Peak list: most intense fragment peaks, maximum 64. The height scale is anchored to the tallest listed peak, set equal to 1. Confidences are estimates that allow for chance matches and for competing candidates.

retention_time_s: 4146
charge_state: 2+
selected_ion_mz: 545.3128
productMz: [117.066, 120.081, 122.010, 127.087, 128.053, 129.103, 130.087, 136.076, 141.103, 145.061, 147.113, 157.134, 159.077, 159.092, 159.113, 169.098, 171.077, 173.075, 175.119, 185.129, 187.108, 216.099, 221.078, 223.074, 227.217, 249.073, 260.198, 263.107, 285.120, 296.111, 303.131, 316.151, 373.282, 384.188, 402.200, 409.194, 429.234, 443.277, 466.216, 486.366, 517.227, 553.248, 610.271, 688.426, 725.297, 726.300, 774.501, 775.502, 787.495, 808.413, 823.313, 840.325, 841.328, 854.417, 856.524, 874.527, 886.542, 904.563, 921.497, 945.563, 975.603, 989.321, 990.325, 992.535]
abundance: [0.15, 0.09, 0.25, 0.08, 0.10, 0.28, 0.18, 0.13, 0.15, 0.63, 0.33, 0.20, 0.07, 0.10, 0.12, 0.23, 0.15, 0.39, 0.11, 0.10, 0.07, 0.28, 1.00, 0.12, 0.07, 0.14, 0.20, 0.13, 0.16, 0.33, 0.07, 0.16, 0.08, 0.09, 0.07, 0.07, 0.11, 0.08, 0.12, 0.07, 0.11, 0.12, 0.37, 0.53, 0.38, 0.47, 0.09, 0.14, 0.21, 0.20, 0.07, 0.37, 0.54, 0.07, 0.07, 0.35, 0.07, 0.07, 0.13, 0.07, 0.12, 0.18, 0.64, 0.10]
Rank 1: SGASVSDLILK
Chance of being right: 99%
Alternatives: nothing close
Modifications: none
Formula: C47H84N12O17
Monoisotopic mass: 1088.6077 Da
Mass error: +3.0 ppm
Explained intensity: 32%
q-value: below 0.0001
Protein match: Histone H1/H5 family protein (si:ch211-103n10.5, A0AB13A3U5)
Taxon: Danio rerio
Observed mass: 1088.611 Da
Ion assignments: 117.066 (a(2)), 129.103 (y(1)-H2O), 130.087 (y(1)-NH3), 145.061 (b(2)), 147.113 (y(1)), 216.099 (b(3)), 260.198 (y(2)), 285.120 (b(4)-H2O), 303.131 (b(4)), 316.151 (internal SDL), 373.282 (y(3)), 384.188 (b(5)-H2O), 402.200 (b(5)), 429.234 (internal SDLI), 486.366 (y(4)), 688.426 (y(6)), 787.495 (y(7)), 856.524 (y(8)-H2O), 874.527 (y(8)), 945.563 (y(9))

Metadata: Origin (species): Danio rerio. Protease for the digest: trypsin. Peptides were fragmented with HCD.